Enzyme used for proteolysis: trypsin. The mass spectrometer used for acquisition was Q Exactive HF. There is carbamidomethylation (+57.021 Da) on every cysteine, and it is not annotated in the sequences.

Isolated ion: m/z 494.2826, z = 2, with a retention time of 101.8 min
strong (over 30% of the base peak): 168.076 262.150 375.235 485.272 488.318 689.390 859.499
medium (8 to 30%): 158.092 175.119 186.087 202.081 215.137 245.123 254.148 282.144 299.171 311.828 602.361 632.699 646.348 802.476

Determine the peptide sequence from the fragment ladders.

The precursor is at m/z 494.2826, its charge is 2+, and its neutral mass is 986.551 Da.

Start at 19.018 (water plus a proton) and follow the y series from the C-terminus:
y1 175.119: +156.101 = R
y2 262.150: +87.031 = S
y3 375.235: +113.085 = L/I
y4 488.318: +113.083 = L/I
y5 602.361: +114.043 = N
y6 689.390: +87.029 = S
y7 802.476: +113.086 = L/I
y8 859.499: +57.023 = G
Remaining mass between the last y ion and MH+: 128.06 = Q

b series from the N-terminal end, starting value H+ (1.007):
b2 186.087: +185.080 = possibly A + N, or G + Q (order not shown)
b3 299.171: +113.084 = L/I

matched_peptide = QGISNILSR; calculated_mass = 986.551 Da. The mass differences alone cannot distinguish L from I.

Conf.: 99%
Interpreted peaks: 689.39 y6; 485.27 prec-H2O++; 168.08 b2-H2O; 488.32 y4; 262.15 y2; 859.50 y8; 375.24 y3; 175.12 y1; 802.48 y7; 202.08 internal-SN; 282.14 b3-NH3; 186.09 b2; 602.36 y5; 299.17 b3; 158.09 a2; 245.12 y2-NH3